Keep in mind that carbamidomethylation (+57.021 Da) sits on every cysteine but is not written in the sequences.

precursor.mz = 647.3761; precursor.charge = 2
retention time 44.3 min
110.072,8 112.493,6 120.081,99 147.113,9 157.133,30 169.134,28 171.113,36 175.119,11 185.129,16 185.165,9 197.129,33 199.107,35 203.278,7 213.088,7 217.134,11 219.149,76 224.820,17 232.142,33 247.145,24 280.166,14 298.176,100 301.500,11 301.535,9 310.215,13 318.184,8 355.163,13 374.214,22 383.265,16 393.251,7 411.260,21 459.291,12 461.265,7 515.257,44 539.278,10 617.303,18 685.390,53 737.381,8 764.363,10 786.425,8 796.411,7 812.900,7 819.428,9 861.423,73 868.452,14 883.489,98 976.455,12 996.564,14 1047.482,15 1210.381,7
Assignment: TPVLPTPEQALK, firm, 99%
Chemical formula: C59H100N14O18
Calculated mass: 1292.7340 Da
Error: +2.8 ppm
Intensity explained: 39%
Protein match: Peptide methionine sulfoxide reductase MsrA (msrA, A0ABY6IAP6)
Position in protein: 6-17
Observed mass: 1292.738 Da
Ions assigned: 147.113 = y_1, 171.113 = a_2, 199.107 = b_2, 280.166 = b_3-H2O, 298.176 = b_3, 310.215 = int. PVL, 355.163 = int. PEQ, 383.265 = a_4, 393.251 = b_4-H2O, 411.260 = b_4, 459.291 = y_4, 685.390 = y_6, 786.425 = y_7, 883.489 = y_8, 996.564 = y_9
Likely also present: FVADPFAGDAGAR (2+), giving 175.119 = y_1, 247.145 = b_2, 318.184 = b_3, 374.214 = y_4, 617.303 = y_7, 764.363 = y_8, 861.423 = y_9, 1047.482 = y_11

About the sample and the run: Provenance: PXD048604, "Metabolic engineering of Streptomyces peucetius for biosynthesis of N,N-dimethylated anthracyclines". Origin (species): Streptomyces peucetius subsp. caesius. The protease used was trypsin. Run on Q Exactive HF, fragmented with HCD.